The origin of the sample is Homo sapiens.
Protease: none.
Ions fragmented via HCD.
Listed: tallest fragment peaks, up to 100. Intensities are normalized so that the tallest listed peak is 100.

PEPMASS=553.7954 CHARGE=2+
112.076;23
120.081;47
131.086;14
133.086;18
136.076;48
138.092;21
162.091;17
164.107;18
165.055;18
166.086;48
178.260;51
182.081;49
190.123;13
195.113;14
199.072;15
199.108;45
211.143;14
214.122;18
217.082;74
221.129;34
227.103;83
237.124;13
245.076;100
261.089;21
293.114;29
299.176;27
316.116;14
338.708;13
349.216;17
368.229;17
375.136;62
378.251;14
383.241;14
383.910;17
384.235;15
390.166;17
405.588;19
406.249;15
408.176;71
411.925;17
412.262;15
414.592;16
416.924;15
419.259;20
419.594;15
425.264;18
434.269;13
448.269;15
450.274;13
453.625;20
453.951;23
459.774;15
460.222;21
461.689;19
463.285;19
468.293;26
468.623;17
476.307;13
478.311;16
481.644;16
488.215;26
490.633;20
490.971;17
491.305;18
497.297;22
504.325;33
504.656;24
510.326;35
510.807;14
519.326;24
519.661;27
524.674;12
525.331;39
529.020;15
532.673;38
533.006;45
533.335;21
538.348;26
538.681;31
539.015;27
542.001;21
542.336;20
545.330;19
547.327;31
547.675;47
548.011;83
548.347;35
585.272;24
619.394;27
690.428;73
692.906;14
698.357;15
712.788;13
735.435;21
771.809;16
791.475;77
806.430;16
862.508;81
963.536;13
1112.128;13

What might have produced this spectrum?
DEATAARLLF - secure, 99%

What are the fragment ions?
166.086 y1, 548.347 y4, 619.394 y5, 690.428 y6, 791.475 y7, 862.508 y8, 245.076 b2, 316.116 b3, 217.082 a2, 120.081 F immonium

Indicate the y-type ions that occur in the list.
y1, y4, y5, y6, y7 and y8.

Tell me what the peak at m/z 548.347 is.
m/z 548.347 corresponds to y4, i.e. the last 4 residues (RLLF), charge 1+.